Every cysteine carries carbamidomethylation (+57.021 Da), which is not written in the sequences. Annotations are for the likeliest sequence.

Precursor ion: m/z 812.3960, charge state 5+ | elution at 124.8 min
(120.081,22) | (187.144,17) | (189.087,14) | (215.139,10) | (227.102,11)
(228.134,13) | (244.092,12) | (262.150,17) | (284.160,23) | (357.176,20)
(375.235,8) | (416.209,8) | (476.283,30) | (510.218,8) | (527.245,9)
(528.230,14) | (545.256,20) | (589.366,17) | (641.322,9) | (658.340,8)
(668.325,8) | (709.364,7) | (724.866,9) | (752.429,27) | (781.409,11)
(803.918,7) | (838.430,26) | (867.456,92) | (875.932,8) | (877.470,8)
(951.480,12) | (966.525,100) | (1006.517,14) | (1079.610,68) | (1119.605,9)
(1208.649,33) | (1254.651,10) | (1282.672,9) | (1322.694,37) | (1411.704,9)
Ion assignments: 120.081 Imm-F | 187.144 y3²⁺ | 668.325 b12²⁺ | 709.364 y12²⁺ | 724.866 b13²⁺ | 781.409 b14²⁺ | 838.430 b15²⁺ | 875.932 y15²⁺ | 951.480 b17²⁺ | 1254.651 y11
Best hit: HAEGQLSFIQHSLINPEVFCFADYPCHTVATDILK
Confidence: highly likely
Runners-up: n/a
Mods: only the fixed ones
Molecular formula: C183H273N47O54S2
Explained intensity: 16%
From protein: CCR4-NOT transcription complex subunit 1 (Cnot1, Q6ZQ08)
Position in protein: 401-435
Taxon: Mus musculus
Residues whose order the peaks leave open: H1-S12, P16-E17, V18-C20, F21-D23, P25-D32, I33-K35

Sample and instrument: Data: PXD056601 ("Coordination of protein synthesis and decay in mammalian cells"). The sample originates from Mus musculus. The digesting enzyme was trypsin. Measured on Orbitrap Exploris 480 (HCD).